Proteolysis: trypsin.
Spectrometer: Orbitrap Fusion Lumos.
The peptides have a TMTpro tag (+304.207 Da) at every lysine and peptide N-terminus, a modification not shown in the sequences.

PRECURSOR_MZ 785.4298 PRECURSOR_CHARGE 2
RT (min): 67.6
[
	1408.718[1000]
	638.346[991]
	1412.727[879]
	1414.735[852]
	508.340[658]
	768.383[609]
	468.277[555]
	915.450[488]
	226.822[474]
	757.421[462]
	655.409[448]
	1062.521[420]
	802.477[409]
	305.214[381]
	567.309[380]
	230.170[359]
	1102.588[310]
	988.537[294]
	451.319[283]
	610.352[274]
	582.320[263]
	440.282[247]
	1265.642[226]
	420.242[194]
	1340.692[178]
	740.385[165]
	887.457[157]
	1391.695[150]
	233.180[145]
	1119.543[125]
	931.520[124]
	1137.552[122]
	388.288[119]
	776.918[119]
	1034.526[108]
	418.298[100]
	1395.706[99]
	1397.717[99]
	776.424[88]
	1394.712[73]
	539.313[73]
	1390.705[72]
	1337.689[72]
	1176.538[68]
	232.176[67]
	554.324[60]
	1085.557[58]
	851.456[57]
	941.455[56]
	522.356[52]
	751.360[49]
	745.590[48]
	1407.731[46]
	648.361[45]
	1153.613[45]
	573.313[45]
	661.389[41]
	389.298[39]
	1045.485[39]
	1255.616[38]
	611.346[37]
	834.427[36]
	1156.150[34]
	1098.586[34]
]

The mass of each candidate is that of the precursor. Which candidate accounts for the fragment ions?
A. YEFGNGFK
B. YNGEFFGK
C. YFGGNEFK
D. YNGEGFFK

B fits best. The number of matched b and y ions is 6 for A, 13 for B, 4 for C and 9 for D.

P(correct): 0.99
Labelled peaks:
y1	451.319
y2	508.340
y3	655.409
y4	802.477
y5	931.520
y6	988.537
y7	1102.588
b1	468.277
b2	582.320
b4	768.383
b5	915.450
b6	1062.521
b7	1119.543
y7-NH3	1085.557
b4-NH3	751.360
b6-NH3	1045.485
a1	440.282
a2	554.324
a3	611.346
a4	740.385
a5	887.457
a6	1034.526
p-H2O(2+)	776.424
p-NH3(2+)	776.918
whole tag	305.214